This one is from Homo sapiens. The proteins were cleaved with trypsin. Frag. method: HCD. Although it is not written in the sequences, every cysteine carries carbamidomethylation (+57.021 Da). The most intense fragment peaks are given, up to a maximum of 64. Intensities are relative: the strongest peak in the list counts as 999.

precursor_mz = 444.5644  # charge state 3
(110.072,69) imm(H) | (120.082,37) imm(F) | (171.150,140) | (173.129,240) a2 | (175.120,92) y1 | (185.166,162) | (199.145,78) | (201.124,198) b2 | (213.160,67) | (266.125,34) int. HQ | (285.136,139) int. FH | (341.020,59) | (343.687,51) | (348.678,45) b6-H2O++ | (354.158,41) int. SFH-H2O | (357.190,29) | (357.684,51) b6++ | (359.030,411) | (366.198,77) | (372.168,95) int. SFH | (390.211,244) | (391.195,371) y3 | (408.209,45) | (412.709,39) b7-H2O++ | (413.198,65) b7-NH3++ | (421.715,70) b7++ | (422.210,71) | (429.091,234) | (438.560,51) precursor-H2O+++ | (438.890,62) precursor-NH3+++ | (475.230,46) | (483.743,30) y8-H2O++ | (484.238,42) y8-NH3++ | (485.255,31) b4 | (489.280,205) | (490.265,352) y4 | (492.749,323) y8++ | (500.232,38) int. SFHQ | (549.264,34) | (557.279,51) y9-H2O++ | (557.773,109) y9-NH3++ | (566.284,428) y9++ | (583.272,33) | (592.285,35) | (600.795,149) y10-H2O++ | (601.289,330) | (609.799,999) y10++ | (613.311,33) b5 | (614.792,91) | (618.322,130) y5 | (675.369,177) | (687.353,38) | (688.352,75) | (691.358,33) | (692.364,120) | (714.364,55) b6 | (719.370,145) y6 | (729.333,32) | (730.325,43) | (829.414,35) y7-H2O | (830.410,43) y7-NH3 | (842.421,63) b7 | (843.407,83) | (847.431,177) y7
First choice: LSFHQTQVSQ[Deamidated]R - 0.95
Modified residues: deamidation on Q10
Formula: C57H90N18O19
Calculated mass: 1330.6630 Da
Protein's organism: Homo sapiens
Precursor neutral mass: 1330.671 Da
Order not fixed by the main ion series: S9-Q10